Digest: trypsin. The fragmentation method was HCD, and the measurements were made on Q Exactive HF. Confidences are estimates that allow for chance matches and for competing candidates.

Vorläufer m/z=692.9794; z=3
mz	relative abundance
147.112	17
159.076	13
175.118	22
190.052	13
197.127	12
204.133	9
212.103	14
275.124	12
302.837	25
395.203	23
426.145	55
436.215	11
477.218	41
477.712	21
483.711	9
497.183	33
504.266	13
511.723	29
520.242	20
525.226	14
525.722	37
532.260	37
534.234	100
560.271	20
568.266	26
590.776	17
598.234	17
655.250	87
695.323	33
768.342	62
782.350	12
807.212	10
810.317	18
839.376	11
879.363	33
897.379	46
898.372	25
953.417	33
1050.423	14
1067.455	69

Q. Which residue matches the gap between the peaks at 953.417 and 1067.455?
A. A gap of 114.038 fits asparagine (N), residue mass 114.043.

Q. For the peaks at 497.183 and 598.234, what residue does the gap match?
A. The gap amounts to 101.051; the matching residue is threonine (T) at residue mass 101.048.

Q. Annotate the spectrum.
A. 147.112 -> y1 | 204.133 -> y2 | 426.145 -> y3 | 497.183 -> y4 | 598.234 -> y5 | 655.250 -> y6 | 768.342 -> y7 | 897.379 -> y8 | 159.076 -> b2 | 395.203 -> b4 | 532.260 -> b5 | 695.323 -> b6 | 782.350 -> b7 | 839.376 -> b8 | 953.417 -> b9 | 477.218 -> b9++ | 1067.455 -> b10 | 534.234 -> b10++ | 590.776 -> b11++ | 879.363 -> y8-H2O | 525.226 -> b10-H2O++ | 525.722 -> b10-NH3++ | 504.266 -> a5 | 275.124 -> HH internal

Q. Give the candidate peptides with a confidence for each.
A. TGVHHYSGNNIELGTAC(+119.00)GK 0.90

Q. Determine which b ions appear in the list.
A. b2, b4, b5, b6, b7, b8, b9, b10 and b11.

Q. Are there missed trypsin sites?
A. No site was missed.

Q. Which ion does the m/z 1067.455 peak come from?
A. Peak at m/z 1067.455, assigned b10: the first 10 residues (TGVHHYSGNN), charge 1+.